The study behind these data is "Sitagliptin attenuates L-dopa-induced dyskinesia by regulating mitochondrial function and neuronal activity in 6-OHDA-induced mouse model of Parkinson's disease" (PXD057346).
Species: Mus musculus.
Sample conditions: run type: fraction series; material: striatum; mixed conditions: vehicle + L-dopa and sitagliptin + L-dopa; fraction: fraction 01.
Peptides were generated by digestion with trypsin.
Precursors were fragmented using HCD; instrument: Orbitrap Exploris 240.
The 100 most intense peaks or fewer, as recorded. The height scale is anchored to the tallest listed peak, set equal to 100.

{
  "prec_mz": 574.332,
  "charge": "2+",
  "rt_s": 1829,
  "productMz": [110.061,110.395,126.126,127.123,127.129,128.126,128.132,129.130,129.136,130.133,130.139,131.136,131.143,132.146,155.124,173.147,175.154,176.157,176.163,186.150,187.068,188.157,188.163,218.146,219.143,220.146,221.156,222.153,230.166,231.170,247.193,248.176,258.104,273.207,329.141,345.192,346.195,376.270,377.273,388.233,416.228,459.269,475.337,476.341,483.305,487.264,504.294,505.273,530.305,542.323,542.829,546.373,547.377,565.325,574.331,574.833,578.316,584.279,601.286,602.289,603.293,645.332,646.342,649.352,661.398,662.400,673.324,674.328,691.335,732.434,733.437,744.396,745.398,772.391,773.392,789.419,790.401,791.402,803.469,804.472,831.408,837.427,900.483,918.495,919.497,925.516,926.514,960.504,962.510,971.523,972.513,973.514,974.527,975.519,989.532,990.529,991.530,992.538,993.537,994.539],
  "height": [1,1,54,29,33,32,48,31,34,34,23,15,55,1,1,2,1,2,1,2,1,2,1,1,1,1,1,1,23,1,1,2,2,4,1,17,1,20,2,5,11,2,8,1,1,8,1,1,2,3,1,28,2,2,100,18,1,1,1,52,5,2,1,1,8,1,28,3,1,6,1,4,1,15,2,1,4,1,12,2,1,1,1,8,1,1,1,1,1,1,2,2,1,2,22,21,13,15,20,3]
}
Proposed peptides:
1. (+229.16)-DAADAVK(+229.16)	99%
Mods: a TMT 6/10/11-plex tag on the N-terminus and a TMT 6/10/11-plex tag on K7
Bonds covered: 6 of 6
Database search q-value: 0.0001
Protein match: Calcium/calmodulin-dependent protein kinase type IV (Camk4, Q8BGR3)
Location: 136-142
Neutral mass: 1146.649 Da
Order not fixed by the main ion series: none
Explained peaks: 126.126 = tag reporter | 127.123 = tag reporter | 127.129 = tag reporter | 128.126 = tag reporter | 128.132 = tag reporter | 129.130 = tag reporter | 129.136 = tag reporter | 130.133 = tag reporter | 130.139 = tag reporter | 131.136 = tag reporter | 131.143 = tag reporter | 132.146 = tag reporter 13C | 187.068 = int. AD | 230.166 = whole tag | 231.170 = whole tag 13C | 258.104 = int. AAD | 329.141 = int. AADA | 345.192 = b(1) | 346.195 = b(1) 13C | 376.270 = y(1) | 377.273 = y(1) 13C | 388.233 = a(2) | 416.228 = b(2) | 459.269 = a(3) | 475.337 = y(2) | 476.341 = y(2) 13C | 487.264 = b(3) | 546.373 = y(3) | 547.377 = y(3) 13C | 565.325 = precursor-H2O^2 | 574.331 = precursor^2 | 574.833 = precursor^2 13C | 584.279 = b(4)-H2O | 602.289 = b(4) | 603.293 = b(4) 13C | 645.332 = a(5) | 661.398 = y(4) | 662.400 = y(4) 13C | 673.324 = b(5) | 674.328 = b(5) 13C | 732.434 = y(5) | 733.437 = y(5) 13C | 744.396 = a(6) | 745.398 = a(6) 13C | 772.391 = b(6) | 773.392 = b(6) 13C | 803.469 = y(6) | 804.472 = y(6) 13C